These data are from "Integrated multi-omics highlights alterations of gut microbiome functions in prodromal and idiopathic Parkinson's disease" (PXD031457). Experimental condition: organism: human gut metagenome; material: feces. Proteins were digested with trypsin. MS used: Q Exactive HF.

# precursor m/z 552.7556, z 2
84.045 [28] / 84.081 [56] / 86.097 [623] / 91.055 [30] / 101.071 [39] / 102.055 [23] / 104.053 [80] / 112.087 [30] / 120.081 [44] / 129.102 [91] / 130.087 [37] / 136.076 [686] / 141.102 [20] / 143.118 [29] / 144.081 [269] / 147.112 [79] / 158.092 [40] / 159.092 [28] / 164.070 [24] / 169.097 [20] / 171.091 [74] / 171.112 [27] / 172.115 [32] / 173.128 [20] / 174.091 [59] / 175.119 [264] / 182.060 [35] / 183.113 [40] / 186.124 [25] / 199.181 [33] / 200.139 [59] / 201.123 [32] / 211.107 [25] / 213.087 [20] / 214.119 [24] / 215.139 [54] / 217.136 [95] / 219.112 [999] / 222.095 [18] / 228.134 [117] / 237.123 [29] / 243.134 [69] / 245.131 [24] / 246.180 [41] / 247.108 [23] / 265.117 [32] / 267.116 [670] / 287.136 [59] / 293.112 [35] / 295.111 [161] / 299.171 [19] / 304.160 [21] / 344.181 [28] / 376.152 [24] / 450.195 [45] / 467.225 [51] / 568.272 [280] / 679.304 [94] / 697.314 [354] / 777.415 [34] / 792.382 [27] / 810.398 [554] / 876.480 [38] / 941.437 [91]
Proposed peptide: YMIETYER
Assignment confidence: high
Monoisotopic mass: 1103.4957 Da; Intensity explained: 64%; Bonds covered: 7 of 7; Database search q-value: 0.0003
Fragment annotation: 175.12: y1 +R | 304.16: y2 +E | 467.23: y3 +Y | 568.27: y4 +T | 697.31: y5 +E | 810.40: y6 +I | 941.44: y7 +M | 295.11: b2 +YM | 158.09: y1-NH3 | 287.14: y2-NH3 | 450.20: y3-NH3 | 679.30: y5-H2O | 792.38: y6-H2O | 267.12: a2 | 215.14: int. IE-CO | 217.14: int. MI-CO | 237.12: int. TY-CO | 243.13: int. IE | 245.13: int. MI | 247.11: int. TY-H2O | 265.12: int. TY | 293.11: int. YE | 344.18: int. IET | 84.05: imm(E-H2O) | 86.10: imm(L/I) | 102.06: imm(E) | 104.05: imm(M) | 112.09: imm(R-NH3) | 136.08: imm(Y)